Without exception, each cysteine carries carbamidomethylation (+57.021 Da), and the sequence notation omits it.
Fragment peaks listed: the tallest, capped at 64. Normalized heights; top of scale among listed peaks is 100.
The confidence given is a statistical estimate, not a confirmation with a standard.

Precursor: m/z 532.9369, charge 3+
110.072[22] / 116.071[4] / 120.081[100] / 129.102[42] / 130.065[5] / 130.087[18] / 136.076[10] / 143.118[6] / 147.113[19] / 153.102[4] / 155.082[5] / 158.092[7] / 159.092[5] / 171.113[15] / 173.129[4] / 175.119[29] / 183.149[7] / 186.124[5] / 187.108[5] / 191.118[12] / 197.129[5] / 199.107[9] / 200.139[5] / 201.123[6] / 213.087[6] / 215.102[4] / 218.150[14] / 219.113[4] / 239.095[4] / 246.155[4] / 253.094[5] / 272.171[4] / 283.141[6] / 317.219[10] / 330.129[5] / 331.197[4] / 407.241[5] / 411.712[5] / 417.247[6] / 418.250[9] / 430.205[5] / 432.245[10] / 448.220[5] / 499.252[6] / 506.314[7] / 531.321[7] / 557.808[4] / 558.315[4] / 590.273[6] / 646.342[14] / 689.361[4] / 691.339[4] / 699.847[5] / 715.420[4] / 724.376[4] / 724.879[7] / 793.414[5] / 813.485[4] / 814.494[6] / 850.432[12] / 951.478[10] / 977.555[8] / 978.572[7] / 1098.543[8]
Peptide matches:
  TPDGKFTGFDVDVAK 99%
Mods: none; Calculated monoisotopic mass: 1595.7831 Da; Precursor mass error: +3.6 ppm; Precursor neutral mass: 1595.789 Da
Fragment assignments:
110.072[22] n/a / 116.071[4] n/a / 120.081[100] imm F / 129.102[42] y1-H2O / 130.065[5] n/a / 130.087[18] y1-NH3 / 136.076[10] n/a / 143.118[6] n/a / 147.113[19] y1 / 153.102[4] n/a / 155.082[5] n/a / 158.092[7] n/a / 159.092[5] n/a / 171.113[15] a2 / 173.129[4] n/a / 175.119[29] n/a / 183.149[7] n/a / 186.124[5] GK internal / 187.108[5] DV-CO internal / 191.118[12] n/a / 197.129[5] n/a / 199.107[9] b2 / 200.139[5] y2-H2O / 201.123[6] y2-NH3 / 213.087[6] PD internal / 215.102[4] DV internal / 218.150[14] y2 / 219.113[4] n/a / 239.095[4] n/a / 246.155[4] n/a / 253.094[5] n/a / 272.171[4] n/a / 283.141[6] n/a / 317.219[10] y3 / 330.129[5] DVD internal / 331.197[4] n/a / 407.241[5] n/a / 411.712[5] n/a / 417.247[6] n/a / 418.250[9] n/a / 430.205[5] n/a / 432.245[10] y4 / 448.220[5] DGKF internal / 499.252[6] b5 / 506.314[7] n/a / 531.321[7] y5 / 557.808[4] n/a / 558.315[4] n/a / 590.273[6] n/a / 646.342[14] y6 / 689.361[4] n/a / 691.339[4] y13-NH3 2+ / 699.847[5] y13 2+ / 715.420[4] n/a / 724.376[4] n/a / 724.879[7] n/a / 793.414[5] y7 / 813.485[4] n/a / 814.494[6] n/a / 850.432[12] y8 / 951.478[10] y9 / 977.555[8] n/a / 978.572[7] n/a / 1098.543[8] y10

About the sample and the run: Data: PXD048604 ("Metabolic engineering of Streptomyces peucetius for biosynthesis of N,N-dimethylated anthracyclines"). The sample material stems from Streptomyces peucetius subsp. caesius. Peptides were generated by digestion with trypsin. Acquisition details: instrument Q Exactive HF, fragmentation HCD.